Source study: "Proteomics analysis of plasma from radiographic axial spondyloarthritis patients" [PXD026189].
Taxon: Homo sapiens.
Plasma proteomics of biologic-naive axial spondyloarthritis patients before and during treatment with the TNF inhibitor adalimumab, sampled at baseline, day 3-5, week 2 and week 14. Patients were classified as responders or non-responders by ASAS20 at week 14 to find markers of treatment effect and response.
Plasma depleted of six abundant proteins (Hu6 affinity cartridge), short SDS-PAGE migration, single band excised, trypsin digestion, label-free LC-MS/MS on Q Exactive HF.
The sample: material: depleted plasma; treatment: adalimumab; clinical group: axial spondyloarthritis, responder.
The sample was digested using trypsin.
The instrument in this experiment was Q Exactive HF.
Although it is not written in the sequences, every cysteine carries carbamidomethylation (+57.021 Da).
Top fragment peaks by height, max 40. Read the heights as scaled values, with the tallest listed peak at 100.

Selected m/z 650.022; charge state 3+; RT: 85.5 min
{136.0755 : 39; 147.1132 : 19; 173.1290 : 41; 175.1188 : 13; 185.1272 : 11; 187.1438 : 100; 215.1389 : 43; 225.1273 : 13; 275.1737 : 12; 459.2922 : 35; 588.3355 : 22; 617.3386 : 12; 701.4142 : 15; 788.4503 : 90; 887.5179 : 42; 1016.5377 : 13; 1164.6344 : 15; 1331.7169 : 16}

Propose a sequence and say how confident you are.
TILGTMPAFEVSLQ[Deamidated]ALQK
Confidence: 0.98

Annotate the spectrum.
- 187.1438: a2
- 788.4503: y7
- 215.1389: b2
- 887.5179: y8
- 459.2922: y4
- 588.3355: y5
- 147.1132: y1
- 1331.7169: y12
- 701.4142: y6
- 617.3386: b6
- 275.1737: y2
- 185.1272: AL internal

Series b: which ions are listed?
b2 and b6.

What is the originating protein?
Apolipoprotein B-100 (APOB, P04114), residues 2592 to 2609.

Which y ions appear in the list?
y1, y2, y4, y5, y6, y7, y8 and y12.

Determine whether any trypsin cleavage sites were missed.
None present.